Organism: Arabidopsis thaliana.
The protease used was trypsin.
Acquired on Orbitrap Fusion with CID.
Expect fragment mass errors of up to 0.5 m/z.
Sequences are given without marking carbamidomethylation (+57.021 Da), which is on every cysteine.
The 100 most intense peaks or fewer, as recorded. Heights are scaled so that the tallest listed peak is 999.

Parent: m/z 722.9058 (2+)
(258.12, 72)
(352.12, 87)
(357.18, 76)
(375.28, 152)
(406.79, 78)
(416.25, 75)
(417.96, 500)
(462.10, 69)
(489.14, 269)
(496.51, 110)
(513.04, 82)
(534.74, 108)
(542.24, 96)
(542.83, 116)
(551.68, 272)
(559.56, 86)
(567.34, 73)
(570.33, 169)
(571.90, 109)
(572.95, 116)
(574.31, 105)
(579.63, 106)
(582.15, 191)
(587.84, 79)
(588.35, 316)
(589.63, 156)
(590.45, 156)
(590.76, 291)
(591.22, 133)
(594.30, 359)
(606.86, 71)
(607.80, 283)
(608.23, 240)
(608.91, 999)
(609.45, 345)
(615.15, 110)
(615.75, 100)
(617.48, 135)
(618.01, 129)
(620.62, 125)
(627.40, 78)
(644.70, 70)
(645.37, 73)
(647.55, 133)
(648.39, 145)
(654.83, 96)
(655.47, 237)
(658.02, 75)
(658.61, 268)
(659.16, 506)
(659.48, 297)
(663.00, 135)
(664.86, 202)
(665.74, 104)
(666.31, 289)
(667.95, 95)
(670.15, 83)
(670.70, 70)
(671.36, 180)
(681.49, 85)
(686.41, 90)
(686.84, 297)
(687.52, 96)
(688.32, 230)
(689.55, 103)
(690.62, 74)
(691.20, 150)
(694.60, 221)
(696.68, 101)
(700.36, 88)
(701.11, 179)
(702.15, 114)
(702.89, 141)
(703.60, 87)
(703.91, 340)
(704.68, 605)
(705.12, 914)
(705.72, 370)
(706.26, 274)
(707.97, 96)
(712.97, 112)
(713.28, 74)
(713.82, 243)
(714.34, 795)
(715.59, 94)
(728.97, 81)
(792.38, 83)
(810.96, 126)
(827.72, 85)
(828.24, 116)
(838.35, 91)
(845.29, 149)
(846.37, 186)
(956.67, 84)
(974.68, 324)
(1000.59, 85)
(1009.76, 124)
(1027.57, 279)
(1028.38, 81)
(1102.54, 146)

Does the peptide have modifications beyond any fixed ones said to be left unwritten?
No, none to report.

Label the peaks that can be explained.
417.96 [y4], 489.14 [y5], 582.15 [b5-18], 617.48 [y6], 714.34 [parent-18(2+)], 845.29 [y8], 974.68 [y9], 1027.57 [b9], 1028.38 [b9 iso1], 1102.54 [y10]

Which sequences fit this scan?
1. TLQKEVEKAPSSK, almost certain, 99%

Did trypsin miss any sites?
It contains 2, located after K4 and K8.

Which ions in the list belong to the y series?
y4, y5, y6, y8, y9 and y10.

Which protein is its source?
Transducin/WD40 repeat-like superfamily protein (TWD40-2, F4KIH8), residues 1133 to 1145 (shared; other genes: 5).

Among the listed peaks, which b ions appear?
b9.